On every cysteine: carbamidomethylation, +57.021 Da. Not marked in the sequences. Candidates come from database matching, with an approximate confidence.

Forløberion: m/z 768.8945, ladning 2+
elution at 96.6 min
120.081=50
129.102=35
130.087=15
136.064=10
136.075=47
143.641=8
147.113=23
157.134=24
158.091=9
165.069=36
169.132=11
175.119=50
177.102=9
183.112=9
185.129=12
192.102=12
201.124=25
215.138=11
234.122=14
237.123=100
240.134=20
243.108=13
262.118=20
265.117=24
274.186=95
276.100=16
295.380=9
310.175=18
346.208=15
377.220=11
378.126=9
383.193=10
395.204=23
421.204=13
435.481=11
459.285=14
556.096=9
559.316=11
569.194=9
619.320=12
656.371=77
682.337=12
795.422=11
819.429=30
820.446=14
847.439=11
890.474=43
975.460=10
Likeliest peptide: LSGFNQAYPGIDVR - 0.99
Modified residues: none
Formula: C69H105N19O21
Bonds covered: 7 of 13
Taxon: Proteus mirabilis
Observed mass: 1535.774 Da
Residues the ladder does not order: L1-S2, G3-Q6, G10-D12
Interpreted peaks: 120.081 immonium F | 136.075 immonium Y | 158.091 y1-NH3 | 175.119 y1 | 183.112 b2-H2O | 201.124 b2 | 234.122 internal FN-CO | 240.134 b3-H2O | 243.108 internal NQ | 262.118 internal FN | 274.186 y2 | 383.193 internal PGID | 559.316 y5 | 656.371 y6 | 819.429 y7 | 890.474 y8

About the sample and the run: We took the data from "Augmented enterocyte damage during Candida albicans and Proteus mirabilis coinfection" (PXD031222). Organisms in this study: Candida albicans and Proteus mirabilis HI4320. The sample: strain: HI4320; medium: KBM cell culture medium; treatment: none (unconditioned medium); time: 5 h. Proteins were digested with trypsin. For these measurements the instrument was Q Exactive HF.